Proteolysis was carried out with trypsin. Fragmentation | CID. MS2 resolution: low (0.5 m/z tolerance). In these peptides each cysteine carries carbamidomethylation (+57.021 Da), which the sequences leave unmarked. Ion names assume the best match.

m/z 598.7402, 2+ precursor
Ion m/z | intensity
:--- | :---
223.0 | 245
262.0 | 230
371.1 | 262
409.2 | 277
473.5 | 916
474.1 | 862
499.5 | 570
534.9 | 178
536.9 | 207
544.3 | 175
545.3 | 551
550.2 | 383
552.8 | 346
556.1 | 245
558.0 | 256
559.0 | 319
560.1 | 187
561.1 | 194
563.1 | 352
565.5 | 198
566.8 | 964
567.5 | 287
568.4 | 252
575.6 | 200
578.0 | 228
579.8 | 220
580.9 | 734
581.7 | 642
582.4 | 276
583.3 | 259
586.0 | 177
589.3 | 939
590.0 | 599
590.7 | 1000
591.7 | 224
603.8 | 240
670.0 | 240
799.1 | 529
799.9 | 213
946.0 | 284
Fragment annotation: 262.0 y2 +SR; 409.2 y3 +F; 556.1 y4 +M(ox); 670.0 y5 +N; 799.1 y6 +E; 946.0 y7 +M(ox); 473.5 y7++; 223.0 a2; 589.3 parent-H2O++; 799.9 y6 13C
Proposed peptides:
#1 SYM(ox)ENM(ox)FSR	0.99
Chemical formula: C49H73N13O18S2; Theoretical neutral mass: 1195.4638 Da; Matched intensity: 27%; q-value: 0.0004; Observed mass: 1195.466 Da; Order taken from the database: S1-Y2, S8-R9